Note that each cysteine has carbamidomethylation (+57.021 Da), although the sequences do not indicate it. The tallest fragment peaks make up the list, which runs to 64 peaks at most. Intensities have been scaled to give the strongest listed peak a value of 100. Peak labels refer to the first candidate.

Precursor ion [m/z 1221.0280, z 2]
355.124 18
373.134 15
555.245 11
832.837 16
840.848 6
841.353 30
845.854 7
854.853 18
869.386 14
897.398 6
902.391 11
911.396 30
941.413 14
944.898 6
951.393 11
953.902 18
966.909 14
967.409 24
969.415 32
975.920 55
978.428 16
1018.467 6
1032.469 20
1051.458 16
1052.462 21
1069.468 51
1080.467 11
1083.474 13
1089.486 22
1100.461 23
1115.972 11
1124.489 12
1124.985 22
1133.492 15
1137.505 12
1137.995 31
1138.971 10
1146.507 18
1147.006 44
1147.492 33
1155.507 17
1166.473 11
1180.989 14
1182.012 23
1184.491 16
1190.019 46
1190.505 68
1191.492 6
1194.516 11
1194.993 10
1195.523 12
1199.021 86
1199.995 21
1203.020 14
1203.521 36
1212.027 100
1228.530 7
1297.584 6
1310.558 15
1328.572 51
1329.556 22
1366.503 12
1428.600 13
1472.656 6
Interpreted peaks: none
Candidate: none found
Precursor neutral mass: 2440.041 Da

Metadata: Sample: Homo sapiens. Experimental condition: material: cell-derived xenograft tumor; extract: HA-agarose immunoprecipitate, tryptic digest. The proteins had been digested by trypsin. Instrument = Q Exactive HF; fragmentation = HCD.